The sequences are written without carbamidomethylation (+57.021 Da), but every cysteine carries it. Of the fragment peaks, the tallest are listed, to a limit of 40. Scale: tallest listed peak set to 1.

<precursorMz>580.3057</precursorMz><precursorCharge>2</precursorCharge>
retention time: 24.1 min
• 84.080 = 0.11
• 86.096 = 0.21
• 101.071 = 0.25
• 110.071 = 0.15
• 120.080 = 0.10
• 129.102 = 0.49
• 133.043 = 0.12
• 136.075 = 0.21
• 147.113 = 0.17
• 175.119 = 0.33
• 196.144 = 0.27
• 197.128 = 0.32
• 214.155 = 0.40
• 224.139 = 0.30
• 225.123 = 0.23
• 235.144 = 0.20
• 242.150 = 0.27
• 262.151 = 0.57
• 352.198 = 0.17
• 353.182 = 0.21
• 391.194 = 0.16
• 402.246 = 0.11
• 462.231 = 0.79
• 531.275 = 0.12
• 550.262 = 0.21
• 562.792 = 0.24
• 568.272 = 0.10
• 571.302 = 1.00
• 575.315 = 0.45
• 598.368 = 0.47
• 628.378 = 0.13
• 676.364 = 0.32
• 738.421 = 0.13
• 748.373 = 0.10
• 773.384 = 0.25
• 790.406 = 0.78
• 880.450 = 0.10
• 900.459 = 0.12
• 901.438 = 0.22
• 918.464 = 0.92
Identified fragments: 175.12 (y1 +R); 262.15 (y2 +S); 391.19 (y3 +E); 462.23 (y4 +A); 575.32 (y5 +I); 676.36 (y6 +T); 790.41 (y7 +N); 918.46 (y8 +Q); 242.15 (b2 +QL); 773.38 (y7-17); 900.46 (y8-18); 901.44 (y8-17); 224.14 (b2-18); 225.12 (b2-17); 352.20 (b3-18); 353.18 (b3-17); 568.27 (b5-17); 880.45 (b8-18); 101.07 (a1); 214.16 (a2); 571.30 (parent-18^2); 86.10 (imm L/I)
ID: QLQNTIAESR
Certainty: confident, 99%
Not ruled out: nothing close
Modified residues: none; Calculated monoisotopic mass: 1158.5993 Da; Error: -2.1 ppm; Share of listed intensity explained: 69%; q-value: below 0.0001; Neutral mass: 1158.597 Da; Order taken from the database: Q1-L2

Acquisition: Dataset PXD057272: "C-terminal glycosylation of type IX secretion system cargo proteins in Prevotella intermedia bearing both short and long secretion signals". This one is from Prevotella intermedia ATCC 25611 = DSM 20706. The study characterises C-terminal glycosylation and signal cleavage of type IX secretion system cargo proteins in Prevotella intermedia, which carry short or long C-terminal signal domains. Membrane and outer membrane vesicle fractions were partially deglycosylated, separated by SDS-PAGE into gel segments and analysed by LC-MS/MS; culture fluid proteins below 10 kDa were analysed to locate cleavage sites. The sample: strain: ATCC 25611; medium: brain-heart infusion and tryptic soy broth with hemin, vitamin K and cysteine; time: 24 h growth. The protease here was trypsin. Instrument | Orbitrap Fusion Lumos.